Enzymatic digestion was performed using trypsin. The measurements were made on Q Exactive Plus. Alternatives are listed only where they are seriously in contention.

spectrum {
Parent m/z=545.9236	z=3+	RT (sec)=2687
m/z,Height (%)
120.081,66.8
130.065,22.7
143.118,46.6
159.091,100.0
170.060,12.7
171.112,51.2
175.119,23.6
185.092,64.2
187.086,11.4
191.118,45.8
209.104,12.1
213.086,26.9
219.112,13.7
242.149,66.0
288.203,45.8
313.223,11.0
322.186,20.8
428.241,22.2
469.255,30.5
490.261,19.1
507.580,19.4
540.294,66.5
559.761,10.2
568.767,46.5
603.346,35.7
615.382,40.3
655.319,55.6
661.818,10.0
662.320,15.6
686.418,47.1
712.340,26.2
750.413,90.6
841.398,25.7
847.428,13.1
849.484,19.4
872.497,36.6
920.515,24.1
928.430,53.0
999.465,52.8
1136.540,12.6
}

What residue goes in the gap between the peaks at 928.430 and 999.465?
The spacing of 71.035 matches alanine (A), whose residue mass is 71.037.

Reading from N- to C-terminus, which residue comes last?
That is arginine (R).

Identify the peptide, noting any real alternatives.
DPTSVHASWDAFFR [99%]

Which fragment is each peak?
y1+ 175.119; y2+ 322.186; y3+ 469.255; y4+ 540.294; y5+ 655.319; y6+ 841.398; y7+ 928.430; y8+ 999.465; y9++ 568.767; y11++ 661.818; y12++ 712.340; y13+++ 507.580; b2+ 213.086; y9-H2O++ 559.761; a2+ 185.092; internal AF-CO 191.118; internal HA 209.104; internal AF 219.112; imm F 120.081; imm W 159.091; y11++ 13C 662.320